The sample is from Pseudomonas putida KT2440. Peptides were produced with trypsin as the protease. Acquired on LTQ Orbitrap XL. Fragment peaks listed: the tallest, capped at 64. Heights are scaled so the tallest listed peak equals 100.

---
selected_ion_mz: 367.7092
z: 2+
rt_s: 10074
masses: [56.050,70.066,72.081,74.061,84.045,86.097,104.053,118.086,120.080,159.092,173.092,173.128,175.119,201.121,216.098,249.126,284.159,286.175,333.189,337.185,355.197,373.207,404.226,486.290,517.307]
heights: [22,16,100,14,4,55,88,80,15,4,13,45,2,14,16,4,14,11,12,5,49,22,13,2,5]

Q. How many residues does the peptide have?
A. 7 amino acid residues.

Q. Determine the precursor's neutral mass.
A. Neutral mass: 733.404 Da; formula: (m/z − 1.00728) × 2.

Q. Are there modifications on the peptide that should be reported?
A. Negative.

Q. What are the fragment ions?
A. 118.09 [y1], 249.13 [y2], 201.12 [b2], 373.21 [b4], 486.29 [b5], 284.16 [b3-H2O], 355.20 [b4-H2O], 173.13 [a2], 173.09 [int(TA)], 286.18 [int(ITA)], 72.08 [imm V], 74.06 [imm T], 86.10 [imm L/I], 104.05 [imm M]

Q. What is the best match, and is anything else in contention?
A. SITALMV
Assignment confidence: 0.98

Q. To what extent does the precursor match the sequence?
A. The mass error is -0.8 ppm, as the calculated m/z is 367.7095.